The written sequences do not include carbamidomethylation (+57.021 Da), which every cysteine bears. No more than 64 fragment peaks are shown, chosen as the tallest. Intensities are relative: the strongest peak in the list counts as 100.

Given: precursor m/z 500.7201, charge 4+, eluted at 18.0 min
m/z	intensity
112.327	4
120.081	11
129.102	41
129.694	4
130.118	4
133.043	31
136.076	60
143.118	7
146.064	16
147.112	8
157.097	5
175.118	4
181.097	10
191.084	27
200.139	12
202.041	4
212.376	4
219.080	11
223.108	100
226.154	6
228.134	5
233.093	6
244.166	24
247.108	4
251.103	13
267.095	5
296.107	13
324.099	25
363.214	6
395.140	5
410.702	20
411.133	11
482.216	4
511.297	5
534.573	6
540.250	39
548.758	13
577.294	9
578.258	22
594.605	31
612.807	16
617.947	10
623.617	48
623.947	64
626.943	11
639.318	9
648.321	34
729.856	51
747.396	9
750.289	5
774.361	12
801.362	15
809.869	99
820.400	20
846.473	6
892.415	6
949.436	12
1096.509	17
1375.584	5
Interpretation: MSYCYAKFEGGKCSSPK
Confidence: strong, 90%
Modified residues: only the fixed ones | Formula: C86H130N22O27S3 | Monoisotopic mass: 1998.8638 Da | Share of listed intensity explained: 85% | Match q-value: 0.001 | Source protein: Fibrillin-1 (Fbn1, A6HPX0) | Precursor neutral mass: 1998.851 Da
Assignments: imm F = 120.08, y1-H2O = 129.10, imm C(cam) = 133.04, imm Y = 136.08, y1 = 147.11, y3-H2O++ = 157.10, a2 = 191.08, int AK = 200.14, b2 = 219.08, int SY-CO = 223.11, y2-H2O = 226.15, int SY-H2O = 233.09, y2 = 244.17, int SY = 251.10, int YC-CO = 296.11, int YC = 324.10, int CYA = 395.14, y8++ = 410.70, int SYC = 411.13, y14+++ = 540.25, y10++ = 548.76, y5 = 578.26, y15+++ = 594.61, y11++ = 612.81, y16+++ = 623.62, y16+++ isotope = 623.95, y12-H2O++ = 639.32, y12++ = 648.32, y13++ = 729.86, y14-NH3++ = 801.36, y14++ = 809.87, y8 = 820.40, y9 = 949.44, y10 = 1096.51

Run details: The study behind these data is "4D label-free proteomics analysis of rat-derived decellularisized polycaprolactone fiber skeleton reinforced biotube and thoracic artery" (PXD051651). Species sampled: Rattus norvegicus. Decellularized scaffolds trypsin-digested; peptides separated on EASY-nLC 1000 nano-UHPLC, NSI ionization, analysed label-free (4D) on Orbitrap Exploris 480. Sample details: material: decellularized polycaprolactone fiber reinforced biotube. Digested with trypsin. Fragmentation: HCD.